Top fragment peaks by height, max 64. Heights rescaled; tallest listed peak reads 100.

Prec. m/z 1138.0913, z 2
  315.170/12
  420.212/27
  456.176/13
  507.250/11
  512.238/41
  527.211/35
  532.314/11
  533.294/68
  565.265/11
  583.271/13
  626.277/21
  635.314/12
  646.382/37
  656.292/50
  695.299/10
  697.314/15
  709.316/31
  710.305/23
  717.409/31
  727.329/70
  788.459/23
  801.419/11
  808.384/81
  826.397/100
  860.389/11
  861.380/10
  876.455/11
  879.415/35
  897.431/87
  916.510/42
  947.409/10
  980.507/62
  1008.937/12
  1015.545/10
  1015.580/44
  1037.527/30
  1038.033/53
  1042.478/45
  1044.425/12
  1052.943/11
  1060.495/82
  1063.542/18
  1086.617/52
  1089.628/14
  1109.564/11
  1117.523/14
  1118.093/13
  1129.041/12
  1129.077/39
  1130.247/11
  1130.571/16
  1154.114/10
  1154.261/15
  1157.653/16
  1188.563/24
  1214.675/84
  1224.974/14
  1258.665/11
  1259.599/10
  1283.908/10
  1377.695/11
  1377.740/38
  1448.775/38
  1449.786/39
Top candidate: SINPDEAVAYGAAVQAAILTGDK with an M+1 precursor
Match probability: 0.90
PTMs: none; Theoretical neutral mass: 2273.1539 Da; Matched intensity: 79%; Precursor neutral mass: 2274.168 Da (M+1 peak); Order not shown by the fragments: S1-I2, P4-E6, T20-K23
Labelled peaks:
826.397: b8
897.431: b9
1214.675: y13
1060.495: b10
808.384: b8-H2O
727.329: b7
533.294: y5
980.507: y20^2+
1038.033: y21^2+ isotope
1086.617: y11
656.292: b6
1042.478: b10-H2O
1015.580: y10
916.510: y9
512.238: int(PDEAV)
1449.786: y15 isotope
1129.077: precursor-NH3^2+
1448.775: y15
1377.740: y14
646.382: y6
879.415: b9-H2O
709.316: b7-H2O
717.409: y7
1037.527: y21^2+
420.212: y4
1188.563: b12
788.459: y8
710.305: b7-NH3
1157.653: y12
1117.523: b11
583.271: int(PDEAVA)
456.176: int(NPDE)
315.170: b3
1259.599: b13

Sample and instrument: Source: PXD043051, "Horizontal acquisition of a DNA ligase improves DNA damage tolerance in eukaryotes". The sample derives from Adineta vaga. Digestion was done with trypsin. Data acquired on timsTOF Pro.